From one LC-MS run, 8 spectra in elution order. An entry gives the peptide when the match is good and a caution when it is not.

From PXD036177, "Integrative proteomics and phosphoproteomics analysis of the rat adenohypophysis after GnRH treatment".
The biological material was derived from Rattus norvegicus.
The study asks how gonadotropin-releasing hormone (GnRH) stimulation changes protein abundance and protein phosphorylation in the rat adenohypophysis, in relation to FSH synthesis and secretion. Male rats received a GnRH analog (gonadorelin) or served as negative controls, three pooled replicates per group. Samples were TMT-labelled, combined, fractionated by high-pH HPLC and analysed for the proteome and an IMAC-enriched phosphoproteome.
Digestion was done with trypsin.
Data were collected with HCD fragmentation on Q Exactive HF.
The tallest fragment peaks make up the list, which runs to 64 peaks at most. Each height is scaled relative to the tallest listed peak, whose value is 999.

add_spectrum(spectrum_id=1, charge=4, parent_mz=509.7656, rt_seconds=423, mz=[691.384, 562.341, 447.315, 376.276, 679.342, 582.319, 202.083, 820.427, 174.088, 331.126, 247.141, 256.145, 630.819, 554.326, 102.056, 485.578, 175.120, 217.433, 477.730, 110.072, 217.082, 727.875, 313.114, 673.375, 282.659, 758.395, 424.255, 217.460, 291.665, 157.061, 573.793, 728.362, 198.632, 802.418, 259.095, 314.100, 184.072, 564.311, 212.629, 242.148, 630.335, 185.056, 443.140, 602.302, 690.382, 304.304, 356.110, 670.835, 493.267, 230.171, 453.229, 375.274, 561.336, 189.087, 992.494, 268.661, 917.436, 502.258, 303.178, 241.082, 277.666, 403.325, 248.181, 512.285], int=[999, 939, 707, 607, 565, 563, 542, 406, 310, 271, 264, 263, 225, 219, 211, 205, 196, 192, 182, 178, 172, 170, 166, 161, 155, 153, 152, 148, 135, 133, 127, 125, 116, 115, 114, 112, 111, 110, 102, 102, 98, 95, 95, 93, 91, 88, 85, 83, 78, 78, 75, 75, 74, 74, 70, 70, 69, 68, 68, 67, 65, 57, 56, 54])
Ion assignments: 175.120 = y1 +R, 303.178 = y3 +GA, 630.335 = y6 +QQA, 758.395 = y7 +Q, 992.494 = y9 +PH, 573.793 = y11++ +PG, 602.302 = y12++ +G, 630.819 = y13++ +G, 679.342 = y14++ +P, 453.229 = y14+++, 727.875 = y15++ +P, 485.578 = y15+++, 424.255 = b2 +(tmt)-GH, 212.629 = b2++, 256.145 = b3++ +S, 582.319 = b4 +A, 291.665 = b4++, 670.835 = y14-NH3++, 493.267 = b3-H2O, 247.141 = b3-H2O++, 564.311 = b4-H2O, 282.659 = b4-H2O++, 554.326 = a4, 110.072 = imm. H, 230.171 = cleaved tag
ID: (tmt)-GHSAPPGGPGPHQQQAGAR
How sure: 99%
Intensity explained: 35% | Protein: Similar to RIKEN cDNA 2010107G23 (Predicted), isoform CRA_a (Fam241b, F7EPJ6) | Position in protein: 37-55 | Observed mass: 2035.033 Da

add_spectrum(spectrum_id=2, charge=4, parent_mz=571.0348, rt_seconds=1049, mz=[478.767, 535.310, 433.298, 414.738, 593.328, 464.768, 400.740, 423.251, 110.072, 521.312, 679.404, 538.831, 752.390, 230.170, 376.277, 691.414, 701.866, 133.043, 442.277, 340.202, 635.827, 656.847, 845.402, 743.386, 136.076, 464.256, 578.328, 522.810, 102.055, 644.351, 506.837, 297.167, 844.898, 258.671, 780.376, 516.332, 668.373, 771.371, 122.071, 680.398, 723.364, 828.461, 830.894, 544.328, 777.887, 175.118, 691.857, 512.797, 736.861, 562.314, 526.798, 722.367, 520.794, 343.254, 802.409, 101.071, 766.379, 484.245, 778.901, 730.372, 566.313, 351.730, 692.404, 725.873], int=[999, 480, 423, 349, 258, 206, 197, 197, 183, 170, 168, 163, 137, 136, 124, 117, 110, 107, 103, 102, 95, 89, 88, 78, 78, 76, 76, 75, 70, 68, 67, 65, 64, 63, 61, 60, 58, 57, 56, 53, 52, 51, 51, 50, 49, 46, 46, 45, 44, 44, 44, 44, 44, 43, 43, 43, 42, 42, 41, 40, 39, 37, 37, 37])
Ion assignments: 376.277 = y1 +K(tmt), 433.298 = y2 +G, 593.328 = y3 +C(cam), 297.167 = y3++, 722.367 = y4 +E, 343.254 = b1 +(tmt)-I, 656.847 = b9++, 736.861 = b10++ +C(cam), 780.376 = b11++ +S, 844.898 = b12++ +E, 771.371 = b11-H2O++, 102.055 = imm. E, 110.072 = imm. H, 133.043 = imm. C(cam), 136.076 = imm. Y, 230.170 = cleaved tag, 845.402 = b12++ M+1
ID: (tmt)-IHTGERPYEC(cam)SEC(cam)GK(tmt)
How sure: 90%
Runners-up: (tmt)-LHTGERPYEC(cam)SEC(cam)GK(tmt) - 10%
Intensity explained: 27% | Observed mass: 2280.110 Da

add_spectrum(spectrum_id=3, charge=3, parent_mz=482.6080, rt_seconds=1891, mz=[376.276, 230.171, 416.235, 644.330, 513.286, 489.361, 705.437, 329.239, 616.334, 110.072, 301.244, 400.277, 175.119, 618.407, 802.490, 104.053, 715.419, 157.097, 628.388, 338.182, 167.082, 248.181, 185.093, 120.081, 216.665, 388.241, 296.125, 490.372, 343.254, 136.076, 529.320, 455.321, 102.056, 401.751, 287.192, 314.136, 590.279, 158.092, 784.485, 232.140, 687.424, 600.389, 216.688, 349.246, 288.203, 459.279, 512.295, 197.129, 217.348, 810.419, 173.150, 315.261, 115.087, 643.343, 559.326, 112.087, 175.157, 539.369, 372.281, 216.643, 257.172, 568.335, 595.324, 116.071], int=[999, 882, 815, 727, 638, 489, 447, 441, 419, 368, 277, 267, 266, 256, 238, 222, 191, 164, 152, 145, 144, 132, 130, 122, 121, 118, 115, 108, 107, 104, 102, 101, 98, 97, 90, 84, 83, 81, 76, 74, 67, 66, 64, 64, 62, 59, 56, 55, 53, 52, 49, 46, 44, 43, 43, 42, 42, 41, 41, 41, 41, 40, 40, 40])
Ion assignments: 376.276 = y1 +K(tmt), 489.361 = y2 +L, 618.407 = y3 +E, 705.437 = y4 +S, 802.490 = y5 +P, 401.751 = y5++, 287.192 = b1 +(tmt)-G, 416.235 = b2 +E, 513.286 = b3 +P, 644.330 = b4 +M, 600.389 = y3-H2O, 687.424 = y4-H2O, 784.485 = y5-H2O, 388.241 = a2, 616.334 = a4, 157.097 = internal PS-CO, 167.082 = internal PS-H2O, 185.093 = internal PS, 296.125 = internal PSE-H2O, 314.136 = internal PSE, 102.056 = imm. E, 104.053 = imm. M, 230.171 = cleaved tag
ID: (tmt)-GEPMPSELK(tmt)
How sure: 99%
Intensity explained: 63% | Protein: Glyoxylate reductase/hydroxypyruvate reductase (Grhpr, A0A8J8XIM5) | Position in protein: 363-371 | Observed mass: 1444.802 Da

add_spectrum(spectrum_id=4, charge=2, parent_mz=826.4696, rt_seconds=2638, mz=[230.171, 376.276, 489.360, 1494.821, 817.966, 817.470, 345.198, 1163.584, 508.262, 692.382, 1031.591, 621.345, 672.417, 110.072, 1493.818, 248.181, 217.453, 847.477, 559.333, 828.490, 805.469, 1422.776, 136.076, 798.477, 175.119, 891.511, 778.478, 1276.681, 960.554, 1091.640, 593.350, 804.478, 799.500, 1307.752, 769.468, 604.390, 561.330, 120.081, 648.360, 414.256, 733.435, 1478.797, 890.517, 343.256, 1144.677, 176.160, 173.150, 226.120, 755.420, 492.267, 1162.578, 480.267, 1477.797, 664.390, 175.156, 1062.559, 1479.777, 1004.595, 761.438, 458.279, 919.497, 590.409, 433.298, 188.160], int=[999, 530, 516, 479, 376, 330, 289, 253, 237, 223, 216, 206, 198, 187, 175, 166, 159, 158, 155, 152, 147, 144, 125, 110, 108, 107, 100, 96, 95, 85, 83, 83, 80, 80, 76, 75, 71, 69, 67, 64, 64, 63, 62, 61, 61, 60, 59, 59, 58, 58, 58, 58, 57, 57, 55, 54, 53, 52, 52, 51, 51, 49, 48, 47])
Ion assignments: 376.276 = y1 +K(tmt), 489.360 = y2 +L, 604.390 = y3 +D, 733.435 = y4 +E, 847.477 = y5 +N, 960.554 = y6 +L, 1031.591 = y7 +A, 1144.677 = y8 +I, 1307.752 = y9 +Y, 345.198 = b1 +(tmt)-D, 508.262 = b2 +Y, 621.345 = b3 +I, 692.382 = b4 +A, 805.469 = b5 +L, 919.497 = b6 +N, 1163.584 = b8 +ED, 1276.681 = b9 +L, 480.267 = a2, 593.350 = a3, 664.390 = a4, 891.511 = a6, 817.470 = p-H2O++, 817.966 = p-NH3++, 136.076 = imm. Y, 230.171 = cleaved tag
ID: (tmt)-DYIALNEDLK(tmt)
How sure: 60%
Runners-up: (tmt)-DYLALNEDLK(tmt) - 35%
Observed mass: 1650.925 Da

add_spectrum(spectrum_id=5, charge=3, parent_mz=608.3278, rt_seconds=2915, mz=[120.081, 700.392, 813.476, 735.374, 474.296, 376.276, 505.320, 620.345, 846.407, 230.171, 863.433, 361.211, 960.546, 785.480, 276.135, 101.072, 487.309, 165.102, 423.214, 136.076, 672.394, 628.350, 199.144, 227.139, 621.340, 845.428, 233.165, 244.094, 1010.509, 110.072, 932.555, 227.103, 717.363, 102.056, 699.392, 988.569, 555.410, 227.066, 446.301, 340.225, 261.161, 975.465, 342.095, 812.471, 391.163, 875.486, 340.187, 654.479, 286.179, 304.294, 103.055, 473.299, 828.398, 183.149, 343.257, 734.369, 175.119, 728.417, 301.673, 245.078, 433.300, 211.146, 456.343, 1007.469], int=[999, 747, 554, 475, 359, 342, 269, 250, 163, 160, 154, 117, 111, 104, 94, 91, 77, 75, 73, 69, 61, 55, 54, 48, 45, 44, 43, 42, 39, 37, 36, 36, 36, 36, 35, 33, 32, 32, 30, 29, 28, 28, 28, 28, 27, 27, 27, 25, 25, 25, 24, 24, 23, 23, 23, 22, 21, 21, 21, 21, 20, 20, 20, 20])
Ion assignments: 376.276 = y1 +K(tmt), 505.320 = y2 +E, 620.345 = y3 +D, 735.374 = y4 +D, 863.433 = y5 +Q, 1010.509 = y6 +F, 361.211 = b1 +(tmt)-M, 474.296 = b2 +L, 700.392 = b4 +PE, 813.476 = b5 +L, 960.546 = b6 +F, 487.309 = y2-H2O, 301.673 = y3-H2O++, 717.363 = y4-H2O, 845.428 = y5-H2O, 846.407 = y5-NH3, 423.214 = y5-H2O++, 446.301 = a2, 672.394 = a4, 785.480 = a5, 932.555 = a6, 183.149 = internal LP-CO, 211.146 = internal LP, 227.066 = internal DE-H2O, 227.103 = internal PE, 233.165 = internal LF-CO, 244.094 = internal QD, 245.078 = internal DE, 261.161 = internal LF, 276.135 = internal FQ, 340.187 = internal LPE, 391.163 = internal FQD, 101.072 = imm. Q, 102.056 = imm. E, 120.081 = imm. F, 230.171 = cleaved tag
ID: (tmt)-MLPELFQDDEK(tmt)
How sure: 99%
Intensity explained: 86% | Protein: Unconventional myosin-Va (Myo5a, Q9QYF3) | Position in protein: 587-597 | Observed mass: 1821.962 Da

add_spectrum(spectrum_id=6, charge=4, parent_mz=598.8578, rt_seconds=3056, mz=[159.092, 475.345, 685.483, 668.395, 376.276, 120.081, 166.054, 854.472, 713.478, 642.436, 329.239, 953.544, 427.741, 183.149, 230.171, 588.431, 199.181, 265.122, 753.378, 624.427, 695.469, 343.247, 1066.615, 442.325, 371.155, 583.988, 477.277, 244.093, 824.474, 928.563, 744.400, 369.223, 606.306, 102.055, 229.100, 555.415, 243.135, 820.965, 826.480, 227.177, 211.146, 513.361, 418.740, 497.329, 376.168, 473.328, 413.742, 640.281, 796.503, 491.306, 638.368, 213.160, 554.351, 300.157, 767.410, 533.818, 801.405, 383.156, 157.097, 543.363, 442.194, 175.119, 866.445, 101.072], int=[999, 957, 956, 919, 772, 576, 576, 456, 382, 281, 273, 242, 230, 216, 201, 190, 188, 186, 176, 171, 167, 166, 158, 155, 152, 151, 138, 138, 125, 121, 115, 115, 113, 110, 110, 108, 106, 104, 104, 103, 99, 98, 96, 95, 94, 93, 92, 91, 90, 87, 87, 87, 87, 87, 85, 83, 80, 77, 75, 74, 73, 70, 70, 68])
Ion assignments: 376.276 = y1 +K(tmt), 475.345 = y2 +V, 588.431 = y3 +I, 685.483 = y4 +P, 343.247 = y4++, 928.563 = y6 +DQ, 329.239 = b1 +(tmt)-V, 497.329 = b3 +PA, 554.351 = b4 +G, 668.395 = b5 +N, 854.472 = b6 +W, 953.544 = b7 +V, 826.480 = a6, 157.097 = internal GV, 183.149 = internal PI-CO, 199.181 = internal LI-CO, 211.146 = internal PI, 213.160 = internal VL, 227.177 = internal LI, 243.135 = internal IE, 244.093 = internal DQ, 300.157 = internal IEG, 101.072 = imm. Q, 102.055 = imm. E, 159.092 = imm. W, 230.171 = cleaved tag
ID: (tmt)-VPAGNWVLIEGVDQPIVK(tmt)
How sure: 99%
Intensity explained: 58% | Protein: 116 kDa U5 small nuclear ribonucleoprotein component (Eftud2, F1LM66) | Position in protein: 541-558 | Observed mass: 2391.402 Da
Probable second peptide in the scan: (tmt)-NDFFLEGPFMPPR [z=3] - 175.119 = y1, 369.223 = y3, 606.306 = b3, 753.378 = b4, 801.405 = y7

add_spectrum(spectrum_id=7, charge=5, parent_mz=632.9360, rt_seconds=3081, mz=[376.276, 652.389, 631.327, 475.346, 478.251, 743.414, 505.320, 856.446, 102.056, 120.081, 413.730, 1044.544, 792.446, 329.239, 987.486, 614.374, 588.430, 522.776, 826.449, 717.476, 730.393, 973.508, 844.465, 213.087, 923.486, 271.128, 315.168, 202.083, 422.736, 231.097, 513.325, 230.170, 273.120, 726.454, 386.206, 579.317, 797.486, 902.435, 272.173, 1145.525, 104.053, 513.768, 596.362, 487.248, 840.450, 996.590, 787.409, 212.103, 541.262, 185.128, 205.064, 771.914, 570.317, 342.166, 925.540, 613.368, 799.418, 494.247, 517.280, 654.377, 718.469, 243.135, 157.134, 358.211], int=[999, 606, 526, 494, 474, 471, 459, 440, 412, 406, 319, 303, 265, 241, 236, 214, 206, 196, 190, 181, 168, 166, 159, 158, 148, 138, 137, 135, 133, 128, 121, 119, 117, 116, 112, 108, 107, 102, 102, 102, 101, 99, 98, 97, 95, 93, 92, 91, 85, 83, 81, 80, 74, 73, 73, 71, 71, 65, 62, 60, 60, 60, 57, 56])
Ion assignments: 376.276 = y1 +K(tmt), 475.346 = y2 +V, 588.430 = y3 +L, 717.476 = y4 +E, 517.280 = b3 +(tmt)-DAT, 631.327 = b4 +N, 730.393 = b5 +V, 787.409 = b6 +G, 902.435 = b7 +D, 1145.525 = b10 +EGG, 315.168 = internal TNV, 386.206 = internal ATNV, 102.056 = imm. E, 120.081 = imm. F, 230.170 = cleaved tag
ID: (tmt)-DATNVGDEGGFAPNILENSEALELVK(tmt)
How sure: 90%
Intensity explained: 34% | Protein: Gamma-enolase (Eno2, P07323) | Position in protein: 203-228 | Observed mass: 3159.644 Da
Probable second peptide in the scan: (tmt)-VPSTETEALASNLM(ox)GMFEK(tmt) [z=4] - 505.320 = y2, 513.325 = b3, 614.374 = b4, 652.389 = y3, 743.414 = b5, 840.450 = y5, 844.465 = b6, 973.508 = b7, 987.486 = y6, 1044.544 = b8

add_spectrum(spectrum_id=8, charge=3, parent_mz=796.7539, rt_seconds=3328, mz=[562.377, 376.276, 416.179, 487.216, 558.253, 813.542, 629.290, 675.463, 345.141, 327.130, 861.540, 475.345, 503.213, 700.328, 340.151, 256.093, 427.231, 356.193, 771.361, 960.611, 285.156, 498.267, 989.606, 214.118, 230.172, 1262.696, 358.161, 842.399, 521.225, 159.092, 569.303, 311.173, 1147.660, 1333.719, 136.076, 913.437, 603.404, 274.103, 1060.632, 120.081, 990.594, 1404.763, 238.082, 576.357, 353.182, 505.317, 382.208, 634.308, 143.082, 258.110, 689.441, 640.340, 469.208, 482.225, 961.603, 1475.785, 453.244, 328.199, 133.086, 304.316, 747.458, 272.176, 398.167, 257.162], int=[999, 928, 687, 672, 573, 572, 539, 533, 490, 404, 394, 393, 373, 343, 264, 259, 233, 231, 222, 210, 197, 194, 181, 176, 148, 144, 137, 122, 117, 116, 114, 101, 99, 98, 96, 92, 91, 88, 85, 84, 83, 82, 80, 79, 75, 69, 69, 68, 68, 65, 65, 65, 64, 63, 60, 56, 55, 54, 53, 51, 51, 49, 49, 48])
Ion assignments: 376.276 = y1 +K(tmt), 475.345 = y2 +V, 562.377 = y3 +S, 675.463 = y4 +L, 861.540 = y5 +W, 989.606 = y6 +Q, 1060.632 = y7 +A, 1147.660 = y8 +S, 1262.696 = y9 +D, 1333.719 = y10 +A, 1404.763 = y11 +A, 274.103 = b3 +(ac)-GSS, 345.141 = b4 +A, 416.179 = b5 +A, 487.216 = b6 +A, 558.253 = b7 +A, 629.290 = b8 +A, 700.328 = b9 +A, 771.361 = b10 +A, 842.399 = b11 +A, 913.437 = b12 +A, 256.093 = b3-H2O, 327.130 = b4-H2O, 398.167 = b5-H2O, 469.208 = b6-H2O, 143.082 = internal AA, 214.118 = internal AAA, 258.110 = internal AAD, 285.156 = internal AAAA, 159.092 = imm. W, 230.172 = cleaved tag
ID: (ac)-GSSAAAAAAAAAAAADSAQWLSVK(tmt)
How sure: 99%
Intensity explained: 70% | Observed mass: 2387.240 Da